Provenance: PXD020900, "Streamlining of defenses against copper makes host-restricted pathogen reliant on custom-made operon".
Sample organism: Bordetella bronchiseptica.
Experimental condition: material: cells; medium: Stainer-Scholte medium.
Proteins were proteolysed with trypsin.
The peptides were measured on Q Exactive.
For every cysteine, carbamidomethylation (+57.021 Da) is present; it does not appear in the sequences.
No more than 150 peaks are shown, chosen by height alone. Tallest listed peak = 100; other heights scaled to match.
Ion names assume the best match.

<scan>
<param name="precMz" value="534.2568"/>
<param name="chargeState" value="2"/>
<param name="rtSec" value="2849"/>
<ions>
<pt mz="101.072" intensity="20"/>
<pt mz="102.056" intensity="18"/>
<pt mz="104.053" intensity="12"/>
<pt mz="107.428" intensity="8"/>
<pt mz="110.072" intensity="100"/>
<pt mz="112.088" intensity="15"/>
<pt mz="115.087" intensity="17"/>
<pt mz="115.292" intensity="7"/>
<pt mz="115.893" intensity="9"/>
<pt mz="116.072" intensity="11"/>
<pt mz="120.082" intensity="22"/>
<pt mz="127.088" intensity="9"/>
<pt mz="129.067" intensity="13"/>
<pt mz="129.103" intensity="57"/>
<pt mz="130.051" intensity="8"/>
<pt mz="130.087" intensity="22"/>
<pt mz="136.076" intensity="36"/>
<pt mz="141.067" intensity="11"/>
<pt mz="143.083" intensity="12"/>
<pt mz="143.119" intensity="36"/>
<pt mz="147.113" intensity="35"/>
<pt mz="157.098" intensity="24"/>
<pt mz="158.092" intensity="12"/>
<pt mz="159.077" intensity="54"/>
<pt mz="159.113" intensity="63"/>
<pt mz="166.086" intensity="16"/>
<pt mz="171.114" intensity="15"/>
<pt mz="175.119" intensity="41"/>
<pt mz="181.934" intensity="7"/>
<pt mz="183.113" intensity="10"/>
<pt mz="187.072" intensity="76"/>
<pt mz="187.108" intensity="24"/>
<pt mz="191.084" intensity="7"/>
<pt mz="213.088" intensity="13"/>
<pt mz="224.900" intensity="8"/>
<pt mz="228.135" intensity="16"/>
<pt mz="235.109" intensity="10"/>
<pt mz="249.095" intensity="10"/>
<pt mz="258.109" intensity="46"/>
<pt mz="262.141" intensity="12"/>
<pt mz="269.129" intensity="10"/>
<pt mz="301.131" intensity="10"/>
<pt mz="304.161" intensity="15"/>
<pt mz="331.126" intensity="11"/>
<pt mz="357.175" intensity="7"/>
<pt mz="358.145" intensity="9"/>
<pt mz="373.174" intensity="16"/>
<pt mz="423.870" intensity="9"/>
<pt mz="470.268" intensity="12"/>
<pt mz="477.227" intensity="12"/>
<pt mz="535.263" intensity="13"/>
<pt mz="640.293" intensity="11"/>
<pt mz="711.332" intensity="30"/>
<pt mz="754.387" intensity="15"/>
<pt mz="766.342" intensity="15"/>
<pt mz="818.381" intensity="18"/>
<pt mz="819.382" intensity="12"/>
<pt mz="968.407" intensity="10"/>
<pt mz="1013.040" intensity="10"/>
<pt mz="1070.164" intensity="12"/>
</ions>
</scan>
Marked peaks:
* 147.113 = y1
* 262.141 = y2
* 477.227 = y4
* 640.293 = y5
* 711.332 = y6
* 187.072 = b2
* 258.109 = b3
* 357.175 = b4
* 129.103 = y1-H2O
* 130.087 = y1-NH3
* 373.174 = y3-NH3
* 159.077 = a2
* 331.126 = SQD internal
* 101.072 = Q immonium
* 136.076 = Y immonium
Candidate peptides:
1) DAAVAYSQDK: good, 90%
Share of listed intensity explained: 37%; Bond coverage: 7 of 9; Species: Bordetella bronchiseptica; Observed mass: 1066.499 Da; Stretches of unproven order: D1-A2, S7-Q8